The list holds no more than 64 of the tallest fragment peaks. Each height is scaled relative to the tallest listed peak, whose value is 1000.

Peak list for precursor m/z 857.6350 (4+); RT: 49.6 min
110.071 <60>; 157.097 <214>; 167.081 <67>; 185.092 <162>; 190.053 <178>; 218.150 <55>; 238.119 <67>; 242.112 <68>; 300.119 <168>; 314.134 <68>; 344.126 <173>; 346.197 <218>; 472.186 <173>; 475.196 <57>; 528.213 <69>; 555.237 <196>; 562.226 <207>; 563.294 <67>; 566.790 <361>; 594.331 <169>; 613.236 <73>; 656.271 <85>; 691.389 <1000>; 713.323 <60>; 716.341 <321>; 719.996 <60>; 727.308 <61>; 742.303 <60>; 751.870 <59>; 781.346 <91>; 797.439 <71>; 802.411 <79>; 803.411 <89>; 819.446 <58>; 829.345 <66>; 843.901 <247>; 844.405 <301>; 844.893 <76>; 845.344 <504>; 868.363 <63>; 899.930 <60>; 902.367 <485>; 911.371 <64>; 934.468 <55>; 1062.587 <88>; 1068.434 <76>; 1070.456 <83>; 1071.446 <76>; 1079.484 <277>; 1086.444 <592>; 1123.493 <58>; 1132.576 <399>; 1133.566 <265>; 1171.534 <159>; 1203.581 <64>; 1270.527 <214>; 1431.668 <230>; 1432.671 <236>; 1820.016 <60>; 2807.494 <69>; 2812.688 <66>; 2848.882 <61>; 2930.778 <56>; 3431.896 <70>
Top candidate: [+42.0106]-M[+15.9949]ERSPGEGPSPSPMDQPSAPSDPTDQPPAAHAK
Est. probability: 0.99
Modified residues: acetylation on the N-terminus and oxidation on M1
Error: +0.5 ppm
Explained intensity: 82%
Bond coverage: 16 of 32
Protein's organism: Homo sapiens
Ion assignments:
110.071: H immonium
157.097: internal-SP-CO
167.081: internal-SP-H2O
185.092: internal-SP
190.053: b1
218.150: y2
242.112: internal-SPG
300.119: internal-PSD
314.134: internal-DPT
344.126: internal-PMD
346.197: y7^2+
472.186: internal-PMDQ
475.196: b3
528.213: internal-PSPMD
555.237: internal-PSAPSD
562.226: b4
566.790: y11^2+
594.331: y6
656.271: internal-PSPMDQ
691.389: y7
716.341: y14^2+
719.996: y21^3+
751.870: y15^2+
781.346: b7-CH4SO
802.411: y8-NH3
819.446: y8
843.901: y17^2+
844.405: y17^2+ isotope
845.344: b7
902.367: b8
911.371: b17-NH3^2+
934.468: y9
1068.434: b10-H2O
1079.484: y21^2+
1086.444: b10
1132.576: y11
1171.534: y23^2+
1270.527: b12
1431.668: y14
1432.671: y14 isotope

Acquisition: The sample was sourced from Homo sapiens. The protease used was trypsin. Fragmentation type: HCD.